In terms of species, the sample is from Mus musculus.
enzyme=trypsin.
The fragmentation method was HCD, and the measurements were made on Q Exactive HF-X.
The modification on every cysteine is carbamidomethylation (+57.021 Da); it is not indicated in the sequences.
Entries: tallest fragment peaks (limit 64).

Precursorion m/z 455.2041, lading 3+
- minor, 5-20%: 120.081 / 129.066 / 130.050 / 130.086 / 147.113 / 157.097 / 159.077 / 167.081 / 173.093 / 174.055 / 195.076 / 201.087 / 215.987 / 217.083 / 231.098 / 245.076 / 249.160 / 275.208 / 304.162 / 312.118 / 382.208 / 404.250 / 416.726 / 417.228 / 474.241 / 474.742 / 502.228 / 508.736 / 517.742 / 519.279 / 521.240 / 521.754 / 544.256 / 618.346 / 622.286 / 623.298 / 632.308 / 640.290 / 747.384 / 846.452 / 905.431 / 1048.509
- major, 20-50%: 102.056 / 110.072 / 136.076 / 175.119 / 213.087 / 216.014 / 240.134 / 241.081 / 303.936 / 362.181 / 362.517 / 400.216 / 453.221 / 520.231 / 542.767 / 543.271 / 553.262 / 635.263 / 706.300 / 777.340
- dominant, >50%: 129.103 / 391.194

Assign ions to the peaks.
175.119 is y1 | 304.162 is y2 | 391.194 is y3 | 635.263 is y5 | 706.300 is y6 | 777.340 is y7 | 905.431 is y8 | 453.221 is y8²⁺ | 517.742 is y9²⁺ | 553.262 is y10²⁺ | 502.228 is y4-H2O | 508.736 is y9-H2O²⁺ | 544.256 is y10-H2O²⁺ | 241.081 is b2-H2O | 312.118 is b3-H2O | 640.290 is b6-H2O | 102.056 is a1 | 231.098 is a2

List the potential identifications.
1. EEAEKAADESER, confident, 99%

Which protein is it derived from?
Tropomyosin beta chain (Tpm2, P58774), residues 114 to 125; the same sequence is also encoded elsewhere (other genes: 4).

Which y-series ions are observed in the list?
y1, y2, y3, y5, y6, y7, y8, y9 and y10.

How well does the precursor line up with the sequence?
Theoretical m/z 455.2039; mass error +0.4 ppm.

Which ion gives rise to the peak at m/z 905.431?
The ion at m/z 905.431 is y8, corresponding to the last 8 residues (KAADESER), charge 1+.